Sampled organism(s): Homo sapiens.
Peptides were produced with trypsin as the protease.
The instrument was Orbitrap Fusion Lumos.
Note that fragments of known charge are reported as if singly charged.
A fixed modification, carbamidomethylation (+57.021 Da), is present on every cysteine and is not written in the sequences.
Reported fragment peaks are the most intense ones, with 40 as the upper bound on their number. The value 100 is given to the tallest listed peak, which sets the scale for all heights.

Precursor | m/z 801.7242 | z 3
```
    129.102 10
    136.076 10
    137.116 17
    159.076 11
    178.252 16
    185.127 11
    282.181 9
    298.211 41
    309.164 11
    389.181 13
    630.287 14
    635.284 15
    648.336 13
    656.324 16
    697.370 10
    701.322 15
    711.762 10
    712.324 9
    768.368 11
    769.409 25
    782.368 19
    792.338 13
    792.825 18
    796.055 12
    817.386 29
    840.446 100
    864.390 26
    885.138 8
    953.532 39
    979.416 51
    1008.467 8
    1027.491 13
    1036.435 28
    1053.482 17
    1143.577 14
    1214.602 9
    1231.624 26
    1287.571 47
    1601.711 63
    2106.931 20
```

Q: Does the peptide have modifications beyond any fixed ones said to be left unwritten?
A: Yes (a heavy SILAC label on R3, a heavy SILAC label on K10 and a heavy SILAC label on R20).

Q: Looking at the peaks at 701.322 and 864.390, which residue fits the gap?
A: A residue mass of 163.063, that of tyrosine (Y), matches the observed gap of 163.068.

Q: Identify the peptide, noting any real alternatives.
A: {"GYR[Label:13C(6)15N(4)]QDAYDGK[Label:13C(6)15N(2)]DYIALNEDLR[Label:13C(6)15N(4)]": "99%"}

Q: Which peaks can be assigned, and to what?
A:
m/z 185.127: y1
m/z 298.211: y2
m/z 656.324: y5
m/z 769.409: y6
m/z 840.446: y7
m/z 953.532: y8
m/z 1231.624: y10
m/z 630.287: b5
m/z 701.322: b6
m/z 864.390: b7
m/z 979.416: b8
m/z 1036.435: b9
m/z 1287.571: b11
m/z 782.368: b13^2
m/z 1053.482: b18^2
m/z 1214.602: y10-17
m/z 635.284: b11-18^2
m/z 796.055: p-17^3
m/z 309.164: DGK[Label:13C(6)15N(2)] internal
m/z 136.076: imm Y